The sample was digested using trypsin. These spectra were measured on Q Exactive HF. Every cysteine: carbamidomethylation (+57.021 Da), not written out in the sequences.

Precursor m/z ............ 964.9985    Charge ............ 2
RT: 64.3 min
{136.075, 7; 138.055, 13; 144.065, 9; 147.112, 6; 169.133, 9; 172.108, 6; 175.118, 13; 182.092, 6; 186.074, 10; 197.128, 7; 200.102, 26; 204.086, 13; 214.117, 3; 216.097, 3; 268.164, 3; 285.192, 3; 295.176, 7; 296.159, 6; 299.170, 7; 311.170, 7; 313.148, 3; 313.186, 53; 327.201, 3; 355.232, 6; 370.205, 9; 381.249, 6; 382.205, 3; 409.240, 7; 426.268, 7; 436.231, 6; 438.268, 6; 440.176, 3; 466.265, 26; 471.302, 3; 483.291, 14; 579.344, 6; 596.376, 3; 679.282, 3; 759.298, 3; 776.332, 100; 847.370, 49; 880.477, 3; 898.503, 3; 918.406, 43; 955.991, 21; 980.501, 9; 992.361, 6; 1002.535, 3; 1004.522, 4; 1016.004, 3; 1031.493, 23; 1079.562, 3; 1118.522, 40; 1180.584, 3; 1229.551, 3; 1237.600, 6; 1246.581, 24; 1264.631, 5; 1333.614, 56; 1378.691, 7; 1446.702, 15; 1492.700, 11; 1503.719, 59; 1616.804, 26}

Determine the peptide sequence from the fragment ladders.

For precursor m/z 964.9985 and charge 2+: neutral mass 1927.982 Da.

Stepping through the y ions from the C-terminus, beginning from water plus a proton (19.018):
y1 175.118: +156.100 = R
y(n) 679.282: +504.164 = an unresolved gap
y(n) 776.332: +97.050 = P
y(n) 847.370: +71.038 = A
y(n) 918.406: +71.036 = A
y(n) 1031.493: +113.087 = L/I
y(n) 1118.522: +87.029 = S
y(n) 1246.581: +128.059 = Q
y(n) 1333.614: +87.033 = S
y(n) 1446.702: +113.088 = L/I
y(n) 1503.719: +57.017 = G
y(n) 1616.804: +113.085 = L/I
From the end of the y ladder to the whole peptide (MH+): 312.19 = tentatively R + R

The b ions, taken from the N-terminus, build up from a proton (1.007):
b2 200.102: +199.095 = possibly A + Q (order not shown)
b3 313.186: +113.084 = L/I
b4 426.268: +113.082 = L/I
b5 483.291: +57.023 = G
b6 596.376: +113.085 = L/I
b(n) 898.503: +302.127 = an unresolved gap

That gives [199.095 Da]LLGLSQSLAAP[504.164 Da]R; these steps do not settle the rest. Mass does not tell L from I, so L stands for either.

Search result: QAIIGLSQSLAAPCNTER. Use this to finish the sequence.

- QA: calculated 199.096, observed 199.095
- C(cam)NTE: calculated 504.164, observed 504.164
Whole peptide: calculated 1927.979 Da, measured 1927.982.

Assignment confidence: 0.99
Matched peaks: y1 175.118, y5 679.282, y6 776.332, y7 847.370, y8 918.406, y9 1031.493, y10 1118.522, y11 1246.581, y12 1333.614, y13 1446.702, y14 1503.719, y15 1616.804, b2 200.102, b3 313.186, b4 426.268, b5 483.291, b6 596.376, b9 898.503, y11-NH3 1229.551, b2-H2O 182.092, b3-H2O 295.176, b3-NH3 296.159, b4-NH3 409.240, b5-NH3 466.265, b6-NH3 579.344, a2 172.108, a3 285.192, precursor-H2O^2+ 955.991, int(SQ) 216.097, int(AIIG) 355.232